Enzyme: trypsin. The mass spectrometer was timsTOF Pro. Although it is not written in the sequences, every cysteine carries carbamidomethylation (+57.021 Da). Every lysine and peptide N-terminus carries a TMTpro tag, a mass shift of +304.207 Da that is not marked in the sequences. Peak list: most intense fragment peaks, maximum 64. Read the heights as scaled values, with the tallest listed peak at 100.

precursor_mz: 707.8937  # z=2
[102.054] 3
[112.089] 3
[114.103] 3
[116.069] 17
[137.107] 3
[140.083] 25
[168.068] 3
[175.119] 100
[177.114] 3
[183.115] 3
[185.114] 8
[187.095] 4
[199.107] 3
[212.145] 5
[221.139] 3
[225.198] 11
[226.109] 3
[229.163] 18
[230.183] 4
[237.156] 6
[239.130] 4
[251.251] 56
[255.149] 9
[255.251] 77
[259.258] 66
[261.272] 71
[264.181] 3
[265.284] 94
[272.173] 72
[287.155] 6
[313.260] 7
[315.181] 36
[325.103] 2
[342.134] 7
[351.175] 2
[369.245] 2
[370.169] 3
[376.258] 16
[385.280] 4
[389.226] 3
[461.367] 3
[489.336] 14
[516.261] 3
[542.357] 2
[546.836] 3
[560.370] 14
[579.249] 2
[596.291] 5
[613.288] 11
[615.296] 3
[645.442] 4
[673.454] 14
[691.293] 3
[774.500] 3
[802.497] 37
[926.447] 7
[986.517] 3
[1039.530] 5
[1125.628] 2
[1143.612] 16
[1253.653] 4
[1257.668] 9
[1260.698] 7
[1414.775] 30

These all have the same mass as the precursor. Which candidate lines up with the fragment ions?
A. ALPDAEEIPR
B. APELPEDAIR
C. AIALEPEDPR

Option C. b and y ions matched in the spectrum: 7 for A, 3 for B and 11 for C.

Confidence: very strong
Fragment assignments:
mz,ion
102.054,imm(E)
175.119,y1
255.149,y2-NH3
272.173,y2
370.169,y3-NH3
376.258,b1
489.336,b2
542.357,b3-H2O
560.370,b3
613.288,y5
673.454,b4
774.500,a5
802.497,b5
926.447,y8
1039.530,y9
1125.628,b8-H2O
1143.612,b8
1414.775,precursor